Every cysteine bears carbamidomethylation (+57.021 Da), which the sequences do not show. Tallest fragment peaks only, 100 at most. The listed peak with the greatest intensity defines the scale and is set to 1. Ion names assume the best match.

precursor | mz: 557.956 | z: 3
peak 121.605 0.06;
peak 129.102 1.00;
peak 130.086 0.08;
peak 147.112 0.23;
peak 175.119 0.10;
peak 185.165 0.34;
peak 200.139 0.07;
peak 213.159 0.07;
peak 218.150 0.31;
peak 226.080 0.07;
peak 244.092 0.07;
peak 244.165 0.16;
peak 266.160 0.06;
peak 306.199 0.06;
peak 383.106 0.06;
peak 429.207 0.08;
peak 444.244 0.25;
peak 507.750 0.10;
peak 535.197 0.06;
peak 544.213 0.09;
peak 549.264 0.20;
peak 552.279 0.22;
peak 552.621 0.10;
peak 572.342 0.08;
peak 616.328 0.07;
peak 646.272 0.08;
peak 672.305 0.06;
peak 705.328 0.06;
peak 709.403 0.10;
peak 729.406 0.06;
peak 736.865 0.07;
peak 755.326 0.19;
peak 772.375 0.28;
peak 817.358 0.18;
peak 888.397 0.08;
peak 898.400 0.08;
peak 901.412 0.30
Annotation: y1-18 at 129.102, y1-17 at 130.086, y1 at 147.112, b2 at 200.139, y2 at 244.165, b4 at 429.207, precursor-17^3 at 552.279, y5 at 616.328, y6 at 729.406, y12^2 at 736.865, y13^2 at 772.375
Rank 1: KANDQEEKLEDKPK (0.99)
PTMs: none
Molecular formula: C70H118N20O27
Monoisotopic mass: 1670.8475 Da
Bonds covered: 7 of 13
Measured neutral mass: 1670.846 Da
Order not shown by the fragments: N3-D4, Q5-K8, E10-K12

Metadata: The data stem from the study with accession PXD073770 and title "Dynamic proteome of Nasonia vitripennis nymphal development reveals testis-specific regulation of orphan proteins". The sample was obtained from Nasonia vitripennis. Proteins were digested with trypsin. Mass spectrometer: Q Exactive HF.